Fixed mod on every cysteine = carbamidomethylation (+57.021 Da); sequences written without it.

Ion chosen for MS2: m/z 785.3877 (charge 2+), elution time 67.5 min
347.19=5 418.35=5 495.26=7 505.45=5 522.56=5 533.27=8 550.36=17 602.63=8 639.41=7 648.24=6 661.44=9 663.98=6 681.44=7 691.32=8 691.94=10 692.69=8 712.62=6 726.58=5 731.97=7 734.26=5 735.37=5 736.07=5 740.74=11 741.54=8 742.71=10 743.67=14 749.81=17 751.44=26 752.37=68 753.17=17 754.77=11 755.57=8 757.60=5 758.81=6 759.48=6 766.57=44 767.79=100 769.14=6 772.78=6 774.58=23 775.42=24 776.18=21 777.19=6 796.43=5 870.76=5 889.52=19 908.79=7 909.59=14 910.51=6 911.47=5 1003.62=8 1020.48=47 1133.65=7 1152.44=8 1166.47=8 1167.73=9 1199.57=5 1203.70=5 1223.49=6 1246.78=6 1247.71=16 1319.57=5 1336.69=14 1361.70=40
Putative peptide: AHNNIMDINEAISK (confidence 0.99)
Mass error: -0.5 ppm; Share of listed intensity explained: 33%; Bond coverage: 11 of 13; Protein match: Small ribosomal subunit protein uS8m (MRPS8, Q03799); Measured neutral mass: 1568.761 Da; Stretches of unproven order: N9-E10, S13-K14
Annotation: 347.19 = y3 | 418.35 = y4 | 533.27 = b5-NH3 | 550.36 = b5 | 661.44 = y6 | 749.81 = y13++ | 774.58 = y7 | 796.43 = b7 | 889.52 = y8 | 909.59 = b8 | 910.51 = b8 M+1 | 1003.62 = y9-NH3 | 1020.48 = y9 | 1133.65 = y10 | 1152.44 = b10 | 1223.49 = b11 | 1247.71 = y11 | 1336.69 = b12 | 1361.70 = y12

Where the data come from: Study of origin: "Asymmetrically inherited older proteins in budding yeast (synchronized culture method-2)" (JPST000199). The biological source of the sample is Saccharomyces cerevisiae. Experimental condition: run type: fraction series; material: daughter cells; time: one synchronized cell cycle from virgin G1 cells; fraction: 9. Protease for the digest: trypsin. Data acquired on LTQ Orbitrap. The fragment scans are low resolution (about ±0.5 m/z).